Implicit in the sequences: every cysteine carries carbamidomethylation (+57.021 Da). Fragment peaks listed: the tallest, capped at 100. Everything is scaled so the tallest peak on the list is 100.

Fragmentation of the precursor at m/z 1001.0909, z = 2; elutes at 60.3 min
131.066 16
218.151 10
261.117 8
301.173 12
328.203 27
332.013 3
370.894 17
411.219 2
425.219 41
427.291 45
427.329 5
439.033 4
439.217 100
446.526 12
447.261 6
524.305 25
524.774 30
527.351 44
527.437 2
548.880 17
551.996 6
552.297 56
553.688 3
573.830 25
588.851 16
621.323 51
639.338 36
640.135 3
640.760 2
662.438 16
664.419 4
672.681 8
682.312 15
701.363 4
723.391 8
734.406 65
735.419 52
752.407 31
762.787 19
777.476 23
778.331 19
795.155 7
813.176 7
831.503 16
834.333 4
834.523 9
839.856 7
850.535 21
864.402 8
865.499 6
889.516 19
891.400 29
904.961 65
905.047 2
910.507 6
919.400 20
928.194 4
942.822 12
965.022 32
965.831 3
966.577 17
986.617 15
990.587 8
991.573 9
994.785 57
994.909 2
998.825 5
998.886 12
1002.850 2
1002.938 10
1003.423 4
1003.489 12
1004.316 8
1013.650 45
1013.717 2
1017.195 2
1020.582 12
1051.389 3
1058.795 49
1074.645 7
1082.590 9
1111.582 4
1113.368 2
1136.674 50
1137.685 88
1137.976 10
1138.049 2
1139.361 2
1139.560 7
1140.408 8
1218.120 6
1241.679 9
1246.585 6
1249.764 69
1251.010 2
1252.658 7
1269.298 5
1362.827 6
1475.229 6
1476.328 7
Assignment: [Gln->pyro-Glu]-QDLVISLLPYVLHPLVAK [0.90]
Precursor error: -1.9 ppm
Bonds covered: 8 of 17
Source protein: Alpha-aminoadipic semialdehyde synthase, mitochondrial (AASS, Q9UDR5)
Species: Homo sapiens
Neutral mass: 2000.167 Da
Residues the ladder does not order: Q1-V4, P9-L12, P14-V16, A17-K18
Ion assignments:
mz,ion
218.151,y2
411.219,a4
427.291,int ISLL
439.217,b4
524.305,a5
527.351,y5
552.297,b5
621.323,b6-H2O
639.338,b6
664.419,y6
734.406,b7-H2O
752.407,b7
865.499,b8
1136.674,y10
1249.764,y11
1362.827,y12

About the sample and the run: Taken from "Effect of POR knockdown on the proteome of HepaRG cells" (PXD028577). The biological material was derived from Homo sapiens. Sample conditions: strain: HepaRG; material: differentiated HepaRG cells. The protein sample was treated with trypsin for digestion. Acquired on 6550 iFunnel Q-TOF LC/MS.